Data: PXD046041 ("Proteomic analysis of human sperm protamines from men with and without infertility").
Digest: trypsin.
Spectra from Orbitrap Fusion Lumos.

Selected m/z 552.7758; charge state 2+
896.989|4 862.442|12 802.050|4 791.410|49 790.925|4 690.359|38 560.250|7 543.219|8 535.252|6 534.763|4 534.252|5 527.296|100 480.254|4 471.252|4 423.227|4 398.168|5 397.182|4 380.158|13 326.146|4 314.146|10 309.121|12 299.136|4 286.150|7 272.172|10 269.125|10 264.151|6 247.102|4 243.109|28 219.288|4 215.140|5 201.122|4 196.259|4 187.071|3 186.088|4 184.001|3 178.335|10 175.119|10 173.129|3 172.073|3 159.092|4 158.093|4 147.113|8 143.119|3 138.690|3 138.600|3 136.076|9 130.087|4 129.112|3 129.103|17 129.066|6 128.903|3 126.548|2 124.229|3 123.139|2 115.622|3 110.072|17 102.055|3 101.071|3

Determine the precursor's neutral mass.
Using (m/z − 1.00728) × 2, the mass is 1103.537 Da.

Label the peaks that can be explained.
{"y1+": 175.119, "y2+": 272.172, "y5+": 527.296, "y5++": 264.151, "y6+": 690.359, "y7+": 791.410, "y8+": 862.442, "b2+": 129.066, "b3+": 243.109, "b4+": 314.146, "y1-NH3+": 158.093, "b5-H2O+": 397.182, "b5-NH3+": 398.168, "b6-H2O+": 560.250, "a2+": 101.071, "a4+": 286.150, "int(GN)": 172.073, "int(NA)": 186.088, "imm Y": 136.076}

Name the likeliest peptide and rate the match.
AGNATYPSAPR (confidence 0.99)

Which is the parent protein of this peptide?
Ciliary microtubule associated protein 1B (CIMAP1B, A8MYP8), residues 112 to 122.

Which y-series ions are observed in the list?
y1, y2, y5, y6, y7 and y8.

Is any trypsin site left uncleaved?
No.